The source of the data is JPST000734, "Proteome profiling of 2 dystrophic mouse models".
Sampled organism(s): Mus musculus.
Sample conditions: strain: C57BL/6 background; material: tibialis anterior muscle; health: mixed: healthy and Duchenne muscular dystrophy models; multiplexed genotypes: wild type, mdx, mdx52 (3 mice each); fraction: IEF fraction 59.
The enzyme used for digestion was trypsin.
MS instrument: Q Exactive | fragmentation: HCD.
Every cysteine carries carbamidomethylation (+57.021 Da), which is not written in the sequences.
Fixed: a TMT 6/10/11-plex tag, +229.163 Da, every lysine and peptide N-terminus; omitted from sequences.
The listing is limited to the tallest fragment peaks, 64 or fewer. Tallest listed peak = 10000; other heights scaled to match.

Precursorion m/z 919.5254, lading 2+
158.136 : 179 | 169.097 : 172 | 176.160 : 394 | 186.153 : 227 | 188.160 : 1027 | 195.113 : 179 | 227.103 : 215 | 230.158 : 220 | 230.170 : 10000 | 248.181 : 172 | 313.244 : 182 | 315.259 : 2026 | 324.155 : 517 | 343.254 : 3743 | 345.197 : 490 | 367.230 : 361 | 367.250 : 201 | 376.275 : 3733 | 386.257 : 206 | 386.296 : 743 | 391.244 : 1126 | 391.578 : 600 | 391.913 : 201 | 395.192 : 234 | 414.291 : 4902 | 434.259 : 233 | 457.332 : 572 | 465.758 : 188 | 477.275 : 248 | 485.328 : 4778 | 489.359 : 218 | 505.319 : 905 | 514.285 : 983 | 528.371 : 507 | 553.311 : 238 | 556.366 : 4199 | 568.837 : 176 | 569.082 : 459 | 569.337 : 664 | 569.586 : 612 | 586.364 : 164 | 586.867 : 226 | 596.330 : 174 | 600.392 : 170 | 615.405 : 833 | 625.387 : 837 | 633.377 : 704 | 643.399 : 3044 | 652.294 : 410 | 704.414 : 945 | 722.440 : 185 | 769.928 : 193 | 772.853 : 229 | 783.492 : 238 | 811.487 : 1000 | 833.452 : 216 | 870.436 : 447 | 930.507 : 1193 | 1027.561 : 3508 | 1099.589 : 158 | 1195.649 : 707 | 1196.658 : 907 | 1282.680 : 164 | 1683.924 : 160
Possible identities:
  LAAASPAPPEAQEK (prob. 0.99)
Modifications: only the fixed ones; Theoretical neutral mass: 1837.0351 Da; Mass error: +0.6 ppm; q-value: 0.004; Protein: Cytochrome c oxidase copper chaperone (Cox17, P56394); Residues whose order the peaks leave open: P6-A7
Interpreted peaks: 230.17: cleaved tag, 414.29: b(2)+, 485.33: b(3)+, 556.37: b(4)+, 343.25: b(1)+, 376.28: y(1)+, 1027.56: y(7)+, 643.40: b(5)+, 315.26: a(1)+, 930.51: y(6)+, 811.49: b(7)+, 514.29: y(7)++, 704.41: y(4)+, 1196.66: y(9)+ isotope, 505.32: y(2)+, 625.39: b(5)-H2O+, 615.41: a(5)+, 386.30: a(2)+, 1195.65: y(9)+, 633.38: y(3)+, 457.33: a(3)+, 324.16: internal PPE, 528.37: a(4)+, 652.29: internal PPEAQE, 783.49: a(7)+, 395.19: internal APPE, 833.45: y(5)+, 227.10: internal PE, 722.44: b(6)-H2O+, 195.11: internal PP, 169.10: internal PA, 1282.68: y(10)+